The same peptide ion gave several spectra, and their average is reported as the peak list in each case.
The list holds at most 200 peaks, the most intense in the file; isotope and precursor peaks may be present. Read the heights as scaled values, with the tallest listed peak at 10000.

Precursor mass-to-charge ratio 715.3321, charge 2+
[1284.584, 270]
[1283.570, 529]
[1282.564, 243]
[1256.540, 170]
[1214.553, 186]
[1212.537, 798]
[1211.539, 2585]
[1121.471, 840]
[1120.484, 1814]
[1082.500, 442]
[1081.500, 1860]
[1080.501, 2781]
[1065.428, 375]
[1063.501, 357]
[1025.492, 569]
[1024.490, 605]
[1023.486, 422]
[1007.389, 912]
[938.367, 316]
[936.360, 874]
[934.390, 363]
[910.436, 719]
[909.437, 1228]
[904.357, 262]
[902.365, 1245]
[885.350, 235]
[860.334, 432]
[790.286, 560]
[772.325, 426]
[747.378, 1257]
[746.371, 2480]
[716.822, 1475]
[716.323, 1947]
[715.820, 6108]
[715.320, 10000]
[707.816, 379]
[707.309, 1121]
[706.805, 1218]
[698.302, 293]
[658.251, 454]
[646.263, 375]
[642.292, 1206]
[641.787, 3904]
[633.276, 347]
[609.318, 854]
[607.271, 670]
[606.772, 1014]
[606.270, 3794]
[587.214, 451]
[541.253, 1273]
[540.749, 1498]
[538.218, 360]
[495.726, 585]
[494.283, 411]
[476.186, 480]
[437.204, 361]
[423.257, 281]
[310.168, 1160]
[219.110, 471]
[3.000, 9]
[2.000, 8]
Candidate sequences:
1. FAMGNYHDALYK - very strong
Calculated mass: 1428.6496 Da | Explained intensity: 87% | Bond coverage: 11 of 11
Interpreted peaks:
219.110,b2
310.168,y2
423.257,y3
437.204,int(HDAL)
494.283,y4
540.749,y9++
541.253,y9++ isotope
606.270,y10++
606.772,y10++ isotope
607.271,y10++ 2nd isotope
609.318,y5
633.276,b11-H2O++
641.787,y11++
642.292,y11++ isotope
706.805,precursor-NH3++
707.309,precursor-NH3++ isotope
707.816,precursor-NH3++ 2nd isotope
715.320,precursor++
715.820,precursor++ isotope
716.323,precursor++ 2nd isotope
716.822,precursor++ 3rd isotope
746.371,y6
747.378,y6 isotope
909.437,y7
910.436,y7 isotope
936.360,b8
1007.389,b9
1023.486,y8
1080.501,y9
1081.500,y9 isotope
1082.500,y9 2nd isotope
1120.484,b10
1121.471,b10 isotope
1211.539,y10
1212.537,y10 isotope
1282.564,y11
1283.570,b11
1284.584,b11 isotope

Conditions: Sample origin: Zea mays. The experiment used CID for fragmentation.